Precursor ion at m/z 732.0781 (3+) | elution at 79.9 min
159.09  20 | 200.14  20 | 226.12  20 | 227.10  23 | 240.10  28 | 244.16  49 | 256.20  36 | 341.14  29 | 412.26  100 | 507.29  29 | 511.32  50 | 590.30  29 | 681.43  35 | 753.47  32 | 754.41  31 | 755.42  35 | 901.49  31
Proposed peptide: (cam)-IIQVIGAVVDVEFPQDAVPK (prob. 40%); or something else (prob. 60%)
Measured neutral mass: 2193.212 Da
Marked peaks:
159.09  20 n/a | 200.14  20 n/a | 226.12  20 int PQ | 227.10  23 n/a | 240.10  28 n/a | 244.16  49 y2+ | 256.20  36 a2+ | 341.14  29 int PQD | 412.26  100 b3+ | 507.29  29 n/a | 511.32  50 b4+ | 590.30  29 n/a | 681.43  35 b6+ | 753.47  32 n/a | 754.41  31 y7+ | 755.42  35 n/a | 901.49  31 n/a

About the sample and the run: enzyme=trypsin. MS/MS on Q Exactive HF, fragmentation by HCD.